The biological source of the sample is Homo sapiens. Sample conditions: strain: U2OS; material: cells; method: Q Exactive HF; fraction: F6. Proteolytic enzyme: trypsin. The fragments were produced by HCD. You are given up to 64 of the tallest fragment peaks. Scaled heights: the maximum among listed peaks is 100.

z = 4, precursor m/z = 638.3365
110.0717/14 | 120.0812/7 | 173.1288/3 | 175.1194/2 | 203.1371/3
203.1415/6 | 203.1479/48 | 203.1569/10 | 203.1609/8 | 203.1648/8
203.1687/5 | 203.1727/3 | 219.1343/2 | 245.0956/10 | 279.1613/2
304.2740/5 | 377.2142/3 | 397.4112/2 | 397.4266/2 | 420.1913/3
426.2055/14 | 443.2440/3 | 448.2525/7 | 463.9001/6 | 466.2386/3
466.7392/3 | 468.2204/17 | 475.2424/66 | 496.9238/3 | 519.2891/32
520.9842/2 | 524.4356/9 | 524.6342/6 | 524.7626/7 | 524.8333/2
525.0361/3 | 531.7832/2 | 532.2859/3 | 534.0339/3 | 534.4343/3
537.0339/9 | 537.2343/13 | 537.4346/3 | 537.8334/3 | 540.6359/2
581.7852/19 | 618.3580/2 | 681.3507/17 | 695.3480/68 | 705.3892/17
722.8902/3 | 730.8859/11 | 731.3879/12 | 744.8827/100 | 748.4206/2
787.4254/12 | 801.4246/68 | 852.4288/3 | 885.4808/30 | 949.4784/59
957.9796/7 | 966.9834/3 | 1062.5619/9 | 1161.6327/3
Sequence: RRGESSFDINNIVIPM(+15.99)SVAATTR 99%
PTMs: oxidation on M16 | Mass error: +5.8 ppm | Bond coverage: 14 of 22 | From protein: KAT8 regulatory NSL complex subunit 1 (KANSL1, Q7Z3B3) | Organism: Homo sapiens | Neutral mass: 2549.317 Da | Stretches of unproven order: R1-D8
Peak assignments: 120.0812 immonium F; 175.1194 y1+; 245.0956 PM(+15.99) internal; 377.2142 y3+; 426.2055 b11+++; 443.2440 y9-CH4SO++; 448.2525 y4+; 463.9001 b12+++; 466.2386 y9-H2O++; 466.7392 y9-H2O++ isotope; 468.2204 b8++; 475.2424 y9++; 496.9238 b13+++; 519.2891 y5+; 524.7626 b9++; 531.7832 y10++; 581.7852 b10++; 618.3580 y6+; 695.3480 b12++; 705.3892 y7+; 744.8827 b13++; 801.4246 b14++; 852.4288 y8+; 885.4808 y9-CH4SO+; 949.4784 y9+; 957.9796 b17-H2O++; 966.9834 b17++; 1062.5619 y10+; 1161.6327 y11+